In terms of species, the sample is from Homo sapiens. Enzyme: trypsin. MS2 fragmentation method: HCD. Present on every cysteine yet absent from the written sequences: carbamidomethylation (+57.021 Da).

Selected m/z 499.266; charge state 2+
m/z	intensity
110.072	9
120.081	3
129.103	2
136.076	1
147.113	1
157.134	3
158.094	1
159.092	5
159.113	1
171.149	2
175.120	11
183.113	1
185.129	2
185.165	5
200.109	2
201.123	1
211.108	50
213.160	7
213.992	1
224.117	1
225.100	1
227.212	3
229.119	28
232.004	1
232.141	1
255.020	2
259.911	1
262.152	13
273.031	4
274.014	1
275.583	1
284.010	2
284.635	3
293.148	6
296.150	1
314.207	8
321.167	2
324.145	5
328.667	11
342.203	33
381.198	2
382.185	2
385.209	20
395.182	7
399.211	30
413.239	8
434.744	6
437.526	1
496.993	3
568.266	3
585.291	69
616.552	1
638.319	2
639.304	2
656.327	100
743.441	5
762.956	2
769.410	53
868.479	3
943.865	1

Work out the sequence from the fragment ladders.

The precursor is at m/z 499.266, its charge is 2+, and its neutral mass is 996.517 Da.

y ladder, read from the C-terminal end, beginning with water plus a proton (19.018):
y1 175.120: +156.102 = R
y2 262.152: +87.032 = S
y3 399.211: +137.059 = H
y4 585.291: +186.080 = W
y5 656.327: +71.036 = A
y6 769.410: +113.083 = L/I
y7 868.479: +99.069 = V
Between the last y ion and the whole peptide (MH+): 129.05 = a gap consistent with E

Take a proton (1.007) as the start and read the b series from the N-terminus:
b2 229.119: +228.112 = a gap that may be D + L/I, or E + V, or M + P (this step gives no order)
b3 342.203: +113.084 = L/I
b4 413.239: +71.036 = A

These singly charged ions give only part of the sequence: [gap 129.05]VLAWHSR. Leu and Ile weigh the same, so both are written L.

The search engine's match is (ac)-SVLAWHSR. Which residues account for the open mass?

(ac)-S accounts for the 129.05 gap (calc. 129.043).
Whole peptide: calculated 996.514 Da, measured 996.517.

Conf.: 0.99
Marked peaks: y1 = 175.120, y2 = 262.152, y3 = 399.211, y4 = 585.291, y4^2+ = 293.148, y5 = 656.327, y5^2+ = 328.667, y6 = 769.410, y6^2+ = 385.209, y7 = 868.479, y7^2+ = 434.744, b2 = 229.119, b3 = 342.203, b4 = 413.239, y1-NH3 = 158.094, y3-H2O = 381.198, y3-NH3 = 382.185, y4-NH3 = 568.266, y4-NH3^2+ = 284.635, y5-H2O = 638.319, y5-NH3 = 639.304, b2-H2O = 211.108, a2 = 201.123, a3 = 314.207, int LA-CO = 157.134, int LA = 185.129, int VL-CO = 185.165, int VL = 213.160, int HS = 225.100, int WH-CO = 296.150, int WH = 324.145, int AWH = 395.182, H immonium = 110.072, W immonium = 159.092